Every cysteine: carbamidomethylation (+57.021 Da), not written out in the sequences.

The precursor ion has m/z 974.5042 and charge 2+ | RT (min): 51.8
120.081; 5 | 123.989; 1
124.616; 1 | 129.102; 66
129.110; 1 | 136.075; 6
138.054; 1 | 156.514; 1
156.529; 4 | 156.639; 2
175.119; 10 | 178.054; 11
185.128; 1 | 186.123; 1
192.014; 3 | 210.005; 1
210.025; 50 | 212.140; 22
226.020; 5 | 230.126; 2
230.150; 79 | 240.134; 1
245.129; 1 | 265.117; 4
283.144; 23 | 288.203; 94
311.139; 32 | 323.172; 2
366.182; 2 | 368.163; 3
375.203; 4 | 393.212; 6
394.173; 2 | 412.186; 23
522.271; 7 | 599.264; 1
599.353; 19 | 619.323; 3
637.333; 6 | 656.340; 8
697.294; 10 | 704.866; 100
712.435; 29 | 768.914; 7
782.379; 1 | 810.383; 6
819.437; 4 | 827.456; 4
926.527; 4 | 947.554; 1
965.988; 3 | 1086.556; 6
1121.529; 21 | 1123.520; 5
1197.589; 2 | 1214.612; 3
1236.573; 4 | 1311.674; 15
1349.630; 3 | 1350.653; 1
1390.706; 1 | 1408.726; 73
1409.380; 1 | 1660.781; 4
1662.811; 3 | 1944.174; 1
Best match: FYTKPPQCVDIPVDLR
Match confidence: 99%
Formula: C89H138N22O25S
Precursor error: +0.7 ppm
Species: Felis catus
Observed mass: 1946.994 Da
Peak labels: 120.081 [immonium F], 136.075 [immonium Y], 175.119 [y1], 212.140 [int(TK-H2O)], 230.150 [int(TK)], 265.117 [int(YT)], 283.144 [a2], 288.203 [y2], 311.139 [b2], 323.172 [int(PPQ)], 375.203 [int(YTK-H2O)], 393.212 [int(YTK)], 394.173 [b3-H2O], 412.186 [b3], 522.271 [b4-H2O], 599.353 [y5], 619.323 [b5-H2O], 637.333 [b5], 656.340 [y11^2], 697.294 [int(PPQCVD)], 704.866 [y12^2], 712.435 [y6], 768.914 [y13^2], 819.437 [y14^2], 827.456 [y7], 926.527 [y8], 965.988 [precursor-NH3^2], 1086.556 [y9], 1197.589 [y10-NH3], 1214.612 [y10], 1236.573 [b10], 1311.674 [y11], 1390.706 [y12-H2O], 1408.726 [y12]

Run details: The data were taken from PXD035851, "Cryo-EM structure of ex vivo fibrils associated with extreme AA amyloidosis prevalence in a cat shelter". Sampled organism(s): Felis catus. Sample details: strain: domestic short hair; material: kidney; health: AA amyloidosis with renal failure; setting: animal shelter. Digestion protease: trypsin. These are HCD spectra acquired on Q Exactive.